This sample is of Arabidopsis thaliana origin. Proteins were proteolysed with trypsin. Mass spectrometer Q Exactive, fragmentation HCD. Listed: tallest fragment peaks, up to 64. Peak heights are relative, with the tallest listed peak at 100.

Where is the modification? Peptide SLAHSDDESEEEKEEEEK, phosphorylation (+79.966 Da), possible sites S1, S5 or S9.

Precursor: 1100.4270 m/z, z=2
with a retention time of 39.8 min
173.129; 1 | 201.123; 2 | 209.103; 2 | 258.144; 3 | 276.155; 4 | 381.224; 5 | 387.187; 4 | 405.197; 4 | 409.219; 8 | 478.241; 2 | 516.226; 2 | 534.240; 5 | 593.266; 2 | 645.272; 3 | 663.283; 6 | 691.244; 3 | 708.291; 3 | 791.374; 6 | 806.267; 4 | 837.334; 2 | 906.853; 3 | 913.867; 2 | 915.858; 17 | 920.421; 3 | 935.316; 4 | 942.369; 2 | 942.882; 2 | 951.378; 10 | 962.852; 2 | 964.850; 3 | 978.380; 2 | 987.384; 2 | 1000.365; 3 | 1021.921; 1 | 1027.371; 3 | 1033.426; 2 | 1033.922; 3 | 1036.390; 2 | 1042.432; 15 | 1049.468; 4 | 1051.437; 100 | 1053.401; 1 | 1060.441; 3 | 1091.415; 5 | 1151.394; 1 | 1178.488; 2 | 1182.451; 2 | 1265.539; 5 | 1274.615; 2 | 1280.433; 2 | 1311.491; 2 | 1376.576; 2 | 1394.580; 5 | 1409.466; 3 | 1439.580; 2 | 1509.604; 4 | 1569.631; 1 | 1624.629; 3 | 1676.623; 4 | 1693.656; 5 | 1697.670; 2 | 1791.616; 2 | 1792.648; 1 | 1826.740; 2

The modification is placed on S5, which gives SLAHS[Phospho]DDESEEEKEEEEK. The signal assigned to b4 at 409.219, y15++ at 964.850 and y16++ at 1000.365 is compatible with S5 and not with S1. When tested against y10 at 1265.539, y11 at 1394.580 and y12 at 1509.604, the placement at S5 holds and the placement at S9 does not.

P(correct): 99%
Interpreted peaks:
ion	m/z
p-H3PO4++	1051.44
y15-H3PO4++	915.86
y16-H3PO4++	951.38
b4	409.22
y5	663.28
y6	791.37
a4	381.22
y14-H3PO4	1693.66
y4	534.24
p-H2O++	1091.42
y10	1265.54
y11	1394.58
y12	1509.60
y2	276.16
b7	806.27
y3	405.20
y8	1049.47
b8	935.32
y3-H2O	387.19
y13	1624.63
y7	920.42
b17++	1027.37
y5-H2O	645.27
y2-H2O	258.14
y15++	964.85
b6	691.24
y16++	1000.37
b12	1409.47
b7-H3PO4	708.29
b12-H3PO4	1311.49
b8-H3PO4	837.33
b5-H3PO4	478.24
y4-H2O	516.23
y14	1791.62
b17-H3PO4++	978.38
b16-H3PO4++	913.87
b11	1280.43
b13-H3PO4	1439.58
b6-H3PO4	593.27
y11-H2O	1376.58
b2	201.12
b11-H3PO4	1182.45
b15-H3PO4	1697.67
b16++	962.85
internal AH	209.10
b10-H3PO4	1053.40
b10	1151.39
a2	173.13